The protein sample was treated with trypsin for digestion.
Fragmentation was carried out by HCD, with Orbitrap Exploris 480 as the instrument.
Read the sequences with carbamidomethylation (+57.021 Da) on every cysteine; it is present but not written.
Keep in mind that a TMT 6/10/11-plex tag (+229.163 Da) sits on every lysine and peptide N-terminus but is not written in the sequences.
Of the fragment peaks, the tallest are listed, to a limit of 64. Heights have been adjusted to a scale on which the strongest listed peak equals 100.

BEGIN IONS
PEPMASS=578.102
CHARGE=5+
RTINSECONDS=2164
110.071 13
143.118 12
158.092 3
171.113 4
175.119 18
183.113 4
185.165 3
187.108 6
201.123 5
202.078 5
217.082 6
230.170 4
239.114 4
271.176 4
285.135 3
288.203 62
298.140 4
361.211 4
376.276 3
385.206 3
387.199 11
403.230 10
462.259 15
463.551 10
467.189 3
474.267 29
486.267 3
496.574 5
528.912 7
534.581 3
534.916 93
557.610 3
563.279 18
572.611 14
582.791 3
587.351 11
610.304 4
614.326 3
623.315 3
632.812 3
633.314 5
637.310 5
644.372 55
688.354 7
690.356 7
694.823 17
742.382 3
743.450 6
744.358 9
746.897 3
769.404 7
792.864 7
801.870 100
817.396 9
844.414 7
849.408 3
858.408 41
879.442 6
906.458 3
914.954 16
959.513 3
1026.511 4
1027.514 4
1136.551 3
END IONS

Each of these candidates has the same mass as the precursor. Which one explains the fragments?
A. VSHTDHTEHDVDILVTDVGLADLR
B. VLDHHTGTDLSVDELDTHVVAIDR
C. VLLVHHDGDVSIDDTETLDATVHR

Final answer: A, VSHTDHTEHDVDILVTDVGLADLR.

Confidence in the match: 99%
Marked peaks: immonium H = 110.071, int(GL-CO) = 143.118, y_1-NH3 = 158.092, int(GL) = 171.113, y_1 = 175.119, int(VT-H2O) = 183.113, int(VT) = 201.123, int(TD) = 217.082, whole tag = 230.170, int(HT) = 239.114, y_2-NH3 = 271.176, y_2 = 288.203, b_5^2+ = 385.206, y_3 = 403.230, b_10^3+ = 463.551, int(HDVD) = 467.189, y_4 = 474.267, b_11^3+ = 496.574, b_12^3+ = 534.916, b_13^3+ = 572.611, y_5 = 587.351, b_14^3+ = 610.304, b_9^2+ = 637.310, y_6 = 644.372, b_10^2+ = 694.823, b_11^2+ = 744.358, b_5 = 769.404, b_12-H2O^2+ = 792.864, b_12^2+ = 801.870, b_13-H2O^2+ = 849.408, b_13^2+ = 858.408, b_6 = 906.458, b_14^2+ = 914.954, y_9 = 959.513, b_8 = 1136.551